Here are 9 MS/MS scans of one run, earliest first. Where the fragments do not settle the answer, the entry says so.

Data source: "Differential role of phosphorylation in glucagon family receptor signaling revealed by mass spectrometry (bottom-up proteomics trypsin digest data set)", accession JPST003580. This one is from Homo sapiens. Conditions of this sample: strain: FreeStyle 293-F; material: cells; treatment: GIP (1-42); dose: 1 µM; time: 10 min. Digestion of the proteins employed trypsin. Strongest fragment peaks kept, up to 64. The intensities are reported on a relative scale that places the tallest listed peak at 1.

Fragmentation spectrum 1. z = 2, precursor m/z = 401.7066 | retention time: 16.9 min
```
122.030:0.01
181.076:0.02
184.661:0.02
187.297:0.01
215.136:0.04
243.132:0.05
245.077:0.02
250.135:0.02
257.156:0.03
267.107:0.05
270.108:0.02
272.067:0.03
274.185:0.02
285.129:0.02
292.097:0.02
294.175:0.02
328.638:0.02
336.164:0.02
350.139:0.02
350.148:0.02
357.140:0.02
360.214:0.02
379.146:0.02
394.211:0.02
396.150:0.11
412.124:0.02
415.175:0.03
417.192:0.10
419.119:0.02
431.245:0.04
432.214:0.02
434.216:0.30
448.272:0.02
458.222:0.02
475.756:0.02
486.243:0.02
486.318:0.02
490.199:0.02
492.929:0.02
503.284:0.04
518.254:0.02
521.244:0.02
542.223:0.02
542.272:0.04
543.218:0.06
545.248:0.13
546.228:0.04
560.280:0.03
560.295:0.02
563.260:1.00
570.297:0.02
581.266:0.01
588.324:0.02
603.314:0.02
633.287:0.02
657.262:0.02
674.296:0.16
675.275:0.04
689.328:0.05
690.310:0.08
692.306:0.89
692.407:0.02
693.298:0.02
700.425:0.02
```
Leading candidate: IEQAEGR
Estimated confidence: 0.35
Identified fragments: a2 at 215.136 | b2 at 243.132 | y6-H2O++ at 336.164 | y4 at 432.214 | y5-H2O at 542.272 | y5 at 560.280 | y6 at 689.328

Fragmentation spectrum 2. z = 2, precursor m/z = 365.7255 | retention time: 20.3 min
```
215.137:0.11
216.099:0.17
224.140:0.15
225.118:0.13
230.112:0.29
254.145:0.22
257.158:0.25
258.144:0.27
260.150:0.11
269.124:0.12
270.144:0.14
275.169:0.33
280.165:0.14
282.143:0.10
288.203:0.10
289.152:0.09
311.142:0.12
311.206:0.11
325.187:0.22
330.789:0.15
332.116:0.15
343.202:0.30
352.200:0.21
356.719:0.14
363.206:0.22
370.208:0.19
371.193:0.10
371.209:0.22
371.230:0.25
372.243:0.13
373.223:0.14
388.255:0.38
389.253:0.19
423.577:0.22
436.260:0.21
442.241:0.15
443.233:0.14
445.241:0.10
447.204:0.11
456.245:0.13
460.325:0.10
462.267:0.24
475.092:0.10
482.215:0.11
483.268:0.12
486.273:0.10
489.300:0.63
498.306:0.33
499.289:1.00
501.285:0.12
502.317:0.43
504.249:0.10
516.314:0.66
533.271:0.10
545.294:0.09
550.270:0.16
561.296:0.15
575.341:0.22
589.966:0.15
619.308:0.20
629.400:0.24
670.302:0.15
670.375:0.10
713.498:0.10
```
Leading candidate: unidentified

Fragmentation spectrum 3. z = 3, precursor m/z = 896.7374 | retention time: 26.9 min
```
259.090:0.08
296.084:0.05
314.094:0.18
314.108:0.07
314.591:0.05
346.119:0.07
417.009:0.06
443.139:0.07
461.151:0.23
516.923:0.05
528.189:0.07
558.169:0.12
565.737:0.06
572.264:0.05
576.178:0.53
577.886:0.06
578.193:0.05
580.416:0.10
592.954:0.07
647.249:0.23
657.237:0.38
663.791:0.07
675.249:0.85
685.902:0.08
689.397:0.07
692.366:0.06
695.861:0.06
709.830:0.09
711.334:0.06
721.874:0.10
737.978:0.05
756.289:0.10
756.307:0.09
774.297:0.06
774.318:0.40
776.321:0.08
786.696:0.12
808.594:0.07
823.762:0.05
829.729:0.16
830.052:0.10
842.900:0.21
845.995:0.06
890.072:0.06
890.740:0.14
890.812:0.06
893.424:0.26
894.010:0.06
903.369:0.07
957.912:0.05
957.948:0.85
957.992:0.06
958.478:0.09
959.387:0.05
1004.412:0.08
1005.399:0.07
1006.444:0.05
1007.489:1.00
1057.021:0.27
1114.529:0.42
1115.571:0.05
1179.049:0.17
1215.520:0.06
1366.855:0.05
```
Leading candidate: DSEEDVVETPAVSHDEHTH[Carbamidomethyl]QEIK
Estimated confidence: 0.10
Also possible: DSEEDVVETPAVSHDEH[Carbamidomethyl]THQEIK (0.10); DSEEDVVETPAVSH[Carbamidomethyl]DEHTHQEIK (0.10)
Positional isomers that this scan does not fully resolve.
Identified fragments for the leading candidate: internal EE at 259.090 | b3-H2O at 314.094 | b4-H2O at 443.139 | b4 at 461.151 | b5-H2O at 558.169 | b5 at 576.178 | a6 at 647.249 | b6-H2O at 657.237 | b6 at 675.249 | b7-H2O at 756.307 | b7 at 774.318 | y14++ at 842.900 | precursor-H2O+++ at 890.740 | y15++ at 893.424 | b8 at 903.369 | y16++ at 957.948 | b9 at 1004.412 | y17++ at 1007.489 | y18++ at 1057.021 | y19++ at 1114.529 | y20++ at 1179.049

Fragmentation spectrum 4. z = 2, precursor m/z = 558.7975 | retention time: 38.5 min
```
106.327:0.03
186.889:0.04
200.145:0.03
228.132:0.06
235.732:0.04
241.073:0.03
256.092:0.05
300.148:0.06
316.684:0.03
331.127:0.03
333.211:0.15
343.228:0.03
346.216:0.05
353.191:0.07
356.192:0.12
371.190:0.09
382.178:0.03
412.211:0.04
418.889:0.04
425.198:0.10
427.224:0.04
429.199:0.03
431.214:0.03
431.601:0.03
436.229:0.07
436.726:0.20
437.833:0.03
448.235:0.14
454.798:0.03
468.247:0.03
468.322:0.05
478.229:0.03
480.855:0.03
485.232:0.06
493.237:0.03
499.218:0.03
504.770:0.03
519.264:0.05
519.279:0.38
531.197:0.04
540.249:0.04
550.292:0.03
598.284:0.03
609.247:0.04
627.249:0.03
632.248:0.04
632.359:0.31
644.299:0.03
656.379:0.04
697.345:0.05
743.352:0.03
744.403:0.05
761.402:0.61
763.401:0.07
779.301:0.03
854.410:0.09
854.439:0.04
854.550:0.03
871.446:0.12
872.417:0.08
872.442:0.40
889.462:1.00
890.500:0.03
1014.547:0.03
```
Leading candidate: [Carbamidomethyl]-GIQEIADSVK
Estimated confidence: 0.70
Identified fragments: b2 at 228.132 | y6++ at 316.684 | y3 at 333.211 | b3 at 356.192 | internal IQE at 371.190 | internal EIAD at 429.199 | y4-NH3 at 431.214 | y8-H2O++ at 436.229 | y8-NH3++ at 436.726 | y4 at 448.235 | b4 at 485.232 | y5 at 519.279 | precursor-NH3++ at 550.292 | y6 at 632.359 | y7 at 761.402 | y8-H2O at 871.446 | y8-NH3 at 872.442 | y8 at 889.462

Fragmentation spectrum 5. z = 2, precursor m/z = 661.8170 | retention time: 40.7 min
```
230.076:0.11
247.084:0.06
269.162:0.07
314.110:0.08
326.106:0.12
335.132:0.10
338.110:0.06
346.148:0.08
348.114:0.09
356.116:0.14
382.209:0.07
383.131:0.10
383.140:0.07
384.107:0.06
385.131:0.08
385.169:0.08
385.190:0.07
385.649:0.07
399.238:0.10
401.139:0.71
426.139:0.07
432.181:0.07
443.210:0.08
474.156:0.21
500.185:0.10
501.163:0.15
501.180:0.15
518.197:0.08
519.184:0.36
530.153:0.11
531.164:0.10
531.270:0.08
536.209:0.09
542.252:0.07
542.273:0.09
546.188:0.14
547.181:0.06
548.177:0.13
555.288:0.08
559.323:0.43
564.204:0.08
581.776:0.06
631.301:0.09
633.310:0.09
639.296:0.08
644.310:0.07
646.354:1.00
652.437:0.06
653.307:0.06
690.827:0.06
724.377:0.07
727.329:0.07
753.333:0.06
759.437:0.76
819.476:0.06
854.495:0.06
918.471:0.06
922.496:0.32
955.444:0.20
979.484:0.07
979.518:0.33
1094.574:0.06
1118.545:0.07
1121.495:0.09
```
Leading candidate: [Carbamidomethyl]-DGNGYISAAELR
Estimated confidence: 0.40
Also possible: D[Carbamidomethyl]GNGYISAAELR (0.15)
Positional isomers that this scan does not fully resolve.
Identified fragments for the leading candidate: b2 at 230.076 | b3-H2O at 326.106 | internal NGY at 335.132 | b4-H2O at 383.131 | b4-NH3 at 384.107 | y3-H2O at 399.238 | b4 at 401.139 | a5 at 536.209 | b5-H2O at 546.188 | b5-NH3 at 547.181 | y5 at 559.323 | b5 at 564.204 | y6 at 646.354 | precursor-NH3++ at 653.307 | y7 at 759.437 | y8 at 922.496 | y9 at 979.518

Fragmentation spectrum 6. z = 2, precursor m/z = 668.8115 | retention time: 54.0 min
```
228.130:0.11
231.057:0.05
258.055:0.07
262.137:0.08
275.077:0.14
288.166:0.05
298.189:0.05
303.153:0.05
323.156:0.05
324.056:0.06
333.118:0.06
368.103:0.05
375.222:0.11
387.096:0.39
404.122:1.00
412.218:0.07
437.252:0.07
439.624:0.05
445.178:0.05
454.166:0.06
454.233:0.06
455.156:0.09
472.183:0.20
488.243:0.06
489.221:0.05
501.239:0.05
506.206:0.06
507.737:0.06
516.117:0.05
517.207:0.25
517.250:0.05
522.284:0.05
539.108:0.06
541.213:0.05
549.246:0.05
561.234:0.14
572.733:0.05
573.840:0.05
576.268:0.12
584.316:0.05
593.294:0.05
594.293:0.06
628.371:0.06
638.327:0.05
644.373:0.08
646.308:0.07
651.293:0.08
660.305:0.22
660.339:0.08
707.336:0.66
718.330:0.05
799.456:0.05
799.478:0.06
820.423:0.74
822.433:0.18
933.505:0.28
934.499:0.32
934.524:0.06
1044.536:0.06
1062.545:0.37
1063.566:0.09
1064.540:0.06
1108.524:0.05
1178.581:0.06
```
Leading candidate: C[Carbamidomethyl]NEIINW[Dioxidation]LDK
Estimated confidence: 0.90
PTMs: carbamidomethylation on C1 and dioxidation on W7
Monoisotopic mass: 1335.6129 Da
Error: -3.3 ppm
Explained intensity: 57%
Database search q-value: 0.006
Source protein: Heat shock cognate 71 kDa protein (HSPA8, P11142)
Identified fragments: b2-NH3 at 258.055 | y2 at 262.137 | b2 at 275.077 | internal NW[Dioxidation] at 333.118 | y3 at 375.222 | b3-NH3 at 387.096 | b3 at 404.122 | b4 at 517.207 | y4-NH3 at 576.268 | y4 at 593.294 | precursor-NH3++ at 660.305 | y5 at 707.336 | y6 at 820.423 | y7 at 933.505 | y8-H2O at 1044.536 | y8 at 1062.545

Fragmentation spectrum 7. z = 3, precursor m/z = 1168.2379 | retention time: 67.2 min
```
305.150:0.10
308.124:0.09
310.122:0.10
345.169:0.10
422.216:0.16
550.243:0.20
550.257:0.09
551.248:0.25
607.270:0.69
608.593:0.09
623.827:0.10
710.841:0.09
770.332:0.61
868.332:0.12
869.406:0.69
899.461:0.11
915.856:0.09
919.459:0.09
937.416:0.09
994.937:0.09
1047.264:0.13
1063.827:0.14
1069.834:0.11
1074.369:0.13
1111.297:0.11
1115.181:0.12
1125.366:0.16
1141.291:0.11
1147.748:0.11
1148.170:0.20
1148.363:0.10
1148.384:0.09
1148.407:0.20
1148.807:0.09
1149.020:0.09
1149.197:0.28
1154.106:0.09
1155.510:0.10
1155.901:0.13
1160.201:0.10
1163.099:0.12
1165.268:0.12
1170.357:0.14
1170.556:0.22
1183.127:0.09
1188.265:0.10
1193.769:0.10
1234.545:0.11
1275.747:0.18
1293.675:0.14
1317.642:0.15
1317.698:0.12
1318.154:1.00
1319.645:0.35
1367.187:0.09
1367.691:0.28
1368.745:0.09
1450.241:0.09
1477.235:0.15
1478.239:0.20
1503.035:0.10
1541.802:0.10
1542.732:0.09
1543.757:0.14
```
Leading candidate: [Carbamidomethyl]-SYIEGYVPSQADVAVFEAVSSPPPADLC[Carbamidomethyl]HALR
Estimated confidence: 0.40
Identified fragments: b2 at 308.124 | b4 at 550.257 | b5 at 607.270 | y11++ at 623.827 | y13++ at 710.841 | b6 at 770.332 | b7 at 869.406 | y25++ at 1317.642 | y26++ at 1367.187 | y26++ M+1 at 1367.691 | y28++ at 1477.235

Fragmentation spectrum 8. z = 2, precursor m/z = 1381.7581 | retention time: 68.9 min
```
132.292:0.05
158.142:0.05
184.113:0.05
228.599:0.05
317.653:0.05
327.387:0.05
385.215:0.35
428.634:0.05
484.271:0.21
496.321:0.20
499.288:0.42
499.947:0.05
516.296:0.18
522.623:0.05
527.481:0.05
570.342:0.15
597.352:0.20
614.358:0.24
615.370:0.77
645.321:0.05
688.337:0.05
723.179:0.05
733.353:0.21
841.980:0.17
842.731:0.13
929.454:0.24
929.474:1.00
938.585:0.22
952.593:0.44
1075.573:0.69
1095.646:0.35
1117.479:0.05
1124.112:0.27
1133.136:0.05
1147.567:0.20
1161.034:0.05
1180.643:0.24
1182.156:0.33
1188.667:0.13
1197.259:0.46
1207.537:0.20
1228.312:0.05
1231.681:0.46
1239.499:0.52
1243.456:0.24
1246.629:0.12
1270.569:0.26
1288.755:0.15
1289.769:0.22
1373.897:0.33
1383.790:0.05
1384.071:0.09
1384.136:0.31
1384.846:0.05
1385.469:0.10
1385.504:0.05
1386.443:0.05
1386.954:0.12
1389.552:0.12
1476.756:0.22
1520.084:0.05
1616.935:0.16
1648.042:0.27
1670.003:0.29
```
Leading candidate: STLTLVPLLGVH[Carbamidomethyl]EVVFAPVTEEQAR
Estimated confidence: 0.35
Identified fragments: b4-H2O at 385.215 | b5 at 516.296 | b6-H2O at 597.352 | b6 at 615.370 | y6 at 733.353 | y8 at 929.474 | b9 at 938.585 | y20++ at 1124.112 | y10 at 1147.567 | y21++ at 1180.643 | y11 at 1246.629 | b12 at 1288.755 | b12 M+1 at 1289.769

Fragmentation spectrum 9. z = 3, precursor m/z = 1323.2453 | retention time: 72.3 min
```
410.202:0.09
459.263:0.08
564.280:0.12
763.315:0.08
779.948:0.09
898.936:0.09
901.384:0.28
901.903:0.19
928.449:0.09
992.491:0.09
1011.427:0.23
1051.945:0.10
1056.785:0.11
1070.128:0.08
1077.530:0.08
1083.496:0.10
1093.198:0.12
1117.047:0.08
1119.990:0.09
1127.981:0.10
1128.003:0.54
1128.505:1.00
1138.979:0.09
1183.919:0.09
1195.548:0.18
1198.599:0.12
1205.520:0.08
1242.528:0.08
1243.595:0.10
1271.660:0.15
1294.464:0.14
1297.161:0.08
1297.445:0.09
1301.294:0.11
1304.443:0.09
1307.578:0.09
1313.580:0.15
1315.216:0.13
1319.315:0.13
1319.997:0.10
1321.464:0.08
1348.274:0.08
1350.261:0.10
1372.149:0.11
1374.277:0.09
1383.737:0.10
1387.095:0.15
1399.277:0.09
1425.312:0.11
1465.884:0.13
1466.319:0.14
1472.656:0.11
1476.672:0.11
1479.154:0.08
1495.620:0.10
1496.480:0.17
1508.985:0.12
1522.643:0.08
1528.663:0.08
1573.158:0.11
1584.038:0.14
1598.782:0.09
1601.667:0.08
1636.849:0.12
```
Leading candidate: no reliable match